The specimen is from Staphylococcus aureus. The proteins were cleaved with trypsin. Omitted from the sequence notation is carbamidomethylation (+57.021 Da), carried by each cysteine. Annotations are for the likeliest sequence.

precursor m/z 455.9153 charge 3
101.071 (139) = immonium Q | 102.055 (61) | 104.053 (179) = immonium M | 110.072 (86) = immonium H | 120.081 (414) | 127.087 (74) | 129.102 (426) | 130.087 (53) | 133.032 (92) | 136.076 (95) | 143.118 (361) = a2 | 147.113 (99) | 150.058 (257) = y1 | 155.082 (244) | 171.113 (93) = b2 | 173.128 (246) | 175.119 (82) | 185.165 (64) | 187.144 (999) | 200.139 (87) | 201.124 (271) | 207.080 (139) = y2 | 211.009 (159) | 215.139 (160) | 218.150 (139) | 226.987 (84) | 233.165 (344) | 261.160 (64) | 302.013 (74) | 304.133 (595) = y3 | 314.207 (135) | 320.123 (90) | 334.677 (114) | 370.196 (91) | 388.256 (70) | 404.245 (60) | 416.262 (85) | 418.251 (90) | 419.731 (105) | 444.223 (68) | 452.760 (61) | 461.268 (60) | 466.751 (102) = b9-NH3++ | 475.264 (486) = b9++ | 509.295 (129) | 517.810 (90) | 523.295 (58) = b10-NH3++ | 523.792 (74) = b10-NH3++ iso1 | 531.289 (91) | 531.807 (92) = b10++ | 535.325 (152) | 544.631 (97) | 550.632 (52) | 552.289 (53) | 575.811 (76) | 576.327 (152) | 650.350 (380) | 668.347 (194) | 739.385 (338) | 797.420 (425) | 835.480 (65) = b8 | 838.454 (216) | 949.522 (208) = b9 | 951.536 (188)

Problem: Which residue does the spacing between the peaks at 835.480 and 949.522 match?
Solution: A residue mass of 114.043, that of asparagine (N), matches the observed gap of 114.042.

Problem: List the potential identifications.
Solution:
- LGKHTQGLNIPGM, probability 99%

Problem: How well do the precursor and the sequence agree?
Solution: The m/z should be 455.9151 in theory, so the error is +0.5 ppm.

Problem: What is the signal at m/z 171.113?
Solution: The annotation at m/z 171.113 is b2, which stands for the first 2 residues (LG), charge 1+.

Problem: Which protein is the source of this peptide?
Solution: Nucleoid-associated protein SAV0479 (SAV0479, P67262), residues 93 to 105.

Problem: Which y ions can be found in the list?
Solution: y1, y2 and y3.